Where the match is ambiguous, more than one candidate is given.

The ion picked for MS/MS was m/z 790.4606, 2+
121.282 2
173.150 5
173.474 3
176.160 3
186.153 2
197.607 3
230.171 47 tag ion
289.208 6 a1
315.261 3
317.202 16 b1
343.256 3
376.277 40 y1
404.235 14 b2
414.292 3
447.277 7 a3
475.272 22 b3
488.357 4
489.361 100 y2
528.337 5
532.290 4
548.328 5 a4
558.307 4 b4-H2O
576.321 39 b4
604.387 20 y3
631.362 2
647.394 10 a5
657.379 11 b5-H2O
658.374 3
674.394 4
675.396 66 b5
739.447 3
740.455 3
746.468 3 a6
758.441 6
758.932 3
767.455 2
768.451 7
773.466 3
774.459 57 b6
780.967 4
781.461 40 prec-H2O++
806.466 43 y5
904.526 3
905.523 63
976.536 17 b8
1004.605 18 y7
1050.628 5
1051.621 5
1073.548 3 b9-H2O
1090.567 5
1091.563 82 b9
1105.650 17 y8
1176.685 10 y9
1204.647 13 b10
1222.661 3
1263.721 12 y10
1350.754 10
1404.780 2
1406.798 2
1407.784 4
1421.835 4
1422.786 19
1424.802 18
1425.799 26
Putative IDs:
1. (tmt)-SSATVVMADIK(tmt)	high
Modifications: a TMT 6/10/11-plex tag on the N-terminus and a TMT 6/10/11-plex tag on K11; Formula: C63[13C]8H124N14[15N]2O21S; Monoisotopic mass: 1578.9057 Da; Share of listed intensity explained: 74%; Protein match: FAS1 domain-containing protein (CHLRE_12g492600v5, A8JDR9); Protein positions: 438-448; Observed mass: 1578.907 Da

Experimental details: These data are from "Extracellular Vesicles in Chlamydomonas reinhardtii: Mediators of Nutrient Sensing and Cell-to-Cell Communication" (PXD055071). Species: Chlamydomonas reinhardtii. The sample: material: extracellular vesicles from culture medium. The proteins were cleaved with trypsin. Acquisition: HCD on Orbitrap Fusion.